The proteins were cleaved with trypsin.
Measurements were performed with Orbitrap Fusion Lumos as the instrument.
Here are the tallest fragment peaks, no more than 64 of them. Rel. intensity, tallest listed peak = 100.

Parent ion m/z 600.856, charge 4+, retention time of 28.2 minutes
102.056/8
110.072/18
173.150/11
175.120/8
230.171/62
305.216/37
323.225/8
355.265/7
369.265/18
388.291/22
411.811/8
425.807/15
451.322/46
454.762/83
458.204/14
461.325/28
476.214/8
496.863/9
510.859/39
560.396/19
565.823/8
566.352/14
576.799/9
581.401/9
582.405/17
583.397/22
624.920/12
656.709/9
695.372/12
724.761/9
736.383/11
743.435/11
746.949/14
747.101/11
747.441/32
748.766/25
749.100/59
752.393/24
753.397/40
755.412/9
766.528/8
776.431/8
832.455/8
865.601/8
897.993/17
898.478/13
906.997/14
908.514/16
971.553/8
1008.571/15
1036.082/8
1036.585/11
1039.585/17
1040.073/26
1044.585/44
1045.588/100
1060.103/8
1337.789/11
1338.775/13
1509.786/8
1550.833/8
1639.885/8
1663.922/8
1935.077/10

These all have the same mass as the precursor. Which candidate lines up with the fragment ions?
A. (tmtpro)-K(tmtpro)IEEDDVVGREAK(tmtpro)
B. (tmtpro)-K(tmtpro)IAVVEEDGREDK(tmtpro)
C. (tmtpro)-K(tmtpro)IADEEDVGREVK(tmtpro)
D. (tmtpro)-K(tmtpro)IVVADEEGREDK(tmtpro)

It is B, (tmtpro)-K(tmtpro)IAVVEEDGREDK(tmtpro).

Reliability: 99%
Ion assignments: 102.056 is imm E | 305.216 is tag ion | 369.265 is b1²⁺ | 425.807 is b2²⁺ | 451.322 is y1 | 454.762 is y5²⁺ | 458.204 is internal EDGR | 461.325 is b3²⁺ | 510.859 is b4²⁺ | 560.396 is b5²⁺ | 566.352 is y2 | 576.799 is y7²⁺ | 624.920 is b6²⁺ | 746.949 is b8²⁺ | 832.455 is y12²⁺ | 908.514 is y5